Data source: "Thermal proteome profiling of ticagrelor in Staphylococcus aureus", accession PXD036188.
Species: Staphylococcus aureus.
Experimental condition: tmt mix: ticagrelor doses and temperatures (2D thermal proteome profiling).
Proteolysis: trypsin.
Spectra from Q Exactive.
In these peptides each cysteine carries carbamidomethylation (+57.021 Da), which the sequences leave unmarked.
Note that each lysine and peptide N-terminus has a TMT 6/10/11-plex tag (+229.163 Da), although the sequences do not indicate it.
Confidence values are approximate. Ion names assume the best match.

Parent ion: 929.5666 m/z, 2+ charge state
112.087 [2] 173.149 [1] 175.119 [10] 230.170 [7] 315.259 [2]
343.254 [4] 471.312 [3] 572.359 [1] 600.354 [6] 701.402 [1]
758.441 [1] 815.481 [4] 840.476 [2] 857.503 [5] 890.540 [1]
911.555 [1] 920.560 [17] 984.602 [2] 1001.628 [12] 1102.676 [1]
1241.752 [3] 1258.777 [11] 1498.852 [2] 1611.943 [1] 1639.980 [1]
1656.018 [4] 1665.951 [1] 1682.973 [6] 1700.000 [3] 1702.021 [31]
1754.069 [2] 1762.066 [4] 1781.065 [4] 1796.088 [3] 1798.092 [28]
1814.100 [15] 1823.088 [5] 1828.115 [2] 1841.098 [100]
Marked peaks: 175.119 -> y1 +R; 1001.628 -> y7; 1258.777 -> y9 +TR; 758.441 -> y11++ +QE; 343.254 -> b1 +I; 471.312 -> b2 +Q; 600.354 -> b3 +E; 701.402 -> b4 +T; 857.503 -> b5 +R; 984.602 -> y7-NH3; 1241.752 -> y9-NH3; 1498.852 -> y11-NH3; 840.476 -> b5-NH3; 315.259 -> a1; 572.359 -> a3; 920.560 -> precursor-H2O++; 112.087 -> R-NH3 immonium; 230.170 -> cleaved tag
Proposed peptides:
  IQETRPLSATKR - almost certain
Modified residues: only the fixed ones
Chemical formula: C75[13C]8H146N22[15N]2O23
Theoretical neutral mass: 1857.1202 Da
Share of listed intensity explained: 29%
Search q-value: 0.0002
Protein match: Small ribosomal subunit protein uS17 (rpsQ, Q99S30)
Position in protein: 63-74